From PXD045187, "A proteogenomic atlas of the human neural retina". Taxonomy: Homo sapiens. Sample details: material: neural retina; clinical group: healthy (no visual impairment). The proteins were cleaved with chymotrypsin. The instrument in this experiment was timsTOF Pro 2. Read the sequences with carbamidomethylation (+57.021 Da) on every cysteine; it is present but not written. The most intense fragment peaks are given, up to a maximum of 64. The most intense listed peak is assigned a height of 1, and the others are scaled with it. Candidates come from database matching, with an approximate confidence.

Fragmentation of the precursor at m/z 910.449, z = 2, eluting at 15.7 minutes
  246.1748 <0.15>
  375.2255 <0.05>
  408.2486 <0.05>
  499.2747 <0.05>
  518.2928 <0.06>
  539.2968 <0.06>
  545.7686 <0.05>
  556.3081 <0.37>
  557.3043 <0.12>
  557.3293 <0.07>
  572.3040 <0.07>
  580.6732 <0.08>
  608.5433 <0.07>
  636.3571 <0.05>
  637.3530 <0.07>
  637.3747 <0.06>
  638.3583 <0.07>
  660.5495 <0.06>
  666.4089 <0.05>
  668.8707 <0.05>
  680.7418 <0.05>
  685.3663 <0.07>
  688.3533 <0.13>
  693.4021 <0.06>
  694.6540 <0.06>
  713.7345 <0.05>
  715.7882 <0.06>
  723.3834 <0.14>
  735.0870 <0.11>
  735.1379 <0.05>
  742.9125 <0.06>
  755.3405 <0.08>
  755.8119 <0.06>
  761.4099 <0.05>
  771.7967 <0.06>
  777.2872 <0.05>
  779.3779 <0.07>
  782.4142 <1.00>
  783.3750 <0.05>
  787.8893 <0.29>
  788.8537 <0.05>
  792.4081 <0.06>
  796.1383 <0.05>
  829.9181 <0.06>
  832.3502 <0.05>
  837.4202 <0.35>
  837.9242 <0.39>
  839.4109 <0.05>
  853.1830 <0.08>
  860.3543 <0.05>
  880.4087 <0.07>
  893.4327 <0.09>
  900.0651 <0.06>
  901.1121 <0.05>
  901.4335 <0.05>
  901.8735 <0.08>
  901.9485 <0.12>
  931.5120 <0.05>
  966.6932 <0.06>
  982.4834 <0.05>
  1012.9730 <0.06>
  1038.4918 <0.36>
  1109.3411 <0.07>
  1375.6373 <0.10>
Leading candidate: RAQEAPGQAEPPAAAEVQ
Probability correct: 90%
Molecular formula: C76H122N24O28
Theoretical neutral mass: 1818.8860 Da
Matched intensity: 53%
Backbone bonds with an ion: 7 of 17
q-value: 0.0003
Termini: one end was not made by the enzyme
Peak labels: 499.2747: y5-18; 556.3081: b5; 557.3043: b5 M+1; 685.3663: y7; 723.3834: b15^2; 779.3779: b16-17^2; 782.4142: y8; 787.8893: b16^2; 837.4202: b17^2; 837.9242: b17^2 M+1; 893.4327: y9-18; 901.4335: precursor-18^2; 901.9485: precursor-17^2; 982.4834: y10; 1038.4918: b10